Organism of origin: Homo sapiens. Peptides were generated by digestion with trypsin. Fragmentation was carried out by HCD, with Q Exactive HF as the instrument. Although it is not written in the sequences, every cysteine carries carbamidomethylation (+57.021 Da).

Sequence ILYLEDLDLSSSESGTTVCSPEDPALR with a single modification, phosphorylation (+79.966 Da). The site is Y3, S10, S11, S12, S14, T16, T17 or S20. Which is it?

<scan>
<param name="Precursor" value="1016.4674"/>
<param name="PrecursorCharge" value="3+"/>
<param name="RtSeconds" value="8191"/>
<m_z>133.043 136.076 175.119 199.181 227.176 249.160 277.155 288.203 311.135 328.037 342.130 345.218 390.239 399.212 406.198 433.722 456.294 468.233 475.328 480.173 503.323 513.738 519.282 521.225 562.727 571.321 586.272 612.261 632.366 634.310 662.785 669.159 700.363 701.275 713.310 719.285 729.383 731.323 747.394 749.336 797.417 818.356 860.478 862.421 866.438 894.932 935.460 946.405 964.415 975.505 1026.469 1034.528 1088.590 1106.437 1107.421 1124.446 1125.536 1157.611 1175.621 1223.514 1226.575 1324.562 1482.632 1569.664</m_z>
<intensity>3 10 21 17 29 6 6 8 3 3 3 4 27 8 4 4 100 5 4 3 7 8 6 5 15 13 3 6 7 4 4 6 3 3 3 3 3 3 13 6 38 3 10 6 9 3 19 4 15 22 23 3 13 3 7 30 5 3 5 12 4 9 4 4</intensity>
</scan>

The modified site is S20, giving ILYLEDLDLSSSESGTTVCS[Phospho]PEDPALR. Ion evidence (y9++ at 562.727, y8 at 964.415 and y9 at 1124.446) fits S20, not T17. Judged by y9++ at 562.727, y8 at 964.415 and y9 at 1124.446, the fit is to S20 and not to T16. A modification at S20 accounts for y9++ at 562.727, y8 at 964.415 and y9 at 1124.446, whereas one at S14 does not.

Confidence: high, 99%
Peaks accounted for: 456.294 (y4), 797.417 (y7), 1124.446 (y9), 227.176 (b2), 390.239 (b3), 1026.469 (y9-H3PO4), 975.505 (b8), 175.119 (y1), 199.181 (a2), 562.727 (y9++), 964.415 (y8), 571.321 (y5), 747.394 (b6), 1088.590 (b9), 1223.514 (y10), 860.478 (b7), 136.076 (imm Y), 866.438 (y8-H3PO4), 1324.562 (y11), 288.203 (y2), 399.212 (y7++), 513.738 (y9-H3PO4++), 503.323 (b4), 632.366 (b5), 1107.421 (y9-NH3), 277.155 (y5-H2O++), 519.282 (int LYLE), 612.261 (y10++), 521.225 (int YLED), 1125.536 (y10-H3PO4), 1175.621 (b10), 946.405 (y8-H2O), 475.328 (a4), 433.722 (y8-H3PO4++), 662.785 (y11++), 406.198 (int YLE), 1482.632 (y13), 1226.575 (y11-H3PO4), 1569.664 (y14), 342.130 (int PED), 1106.437 (y9-H2O), 700.363 (y6), 1157.611 (b10-H2O), 729.383 (b6-H2O), 713.310 (y12++), 133.043 (imm C(cam)), 328.037 (int CS[Phospho])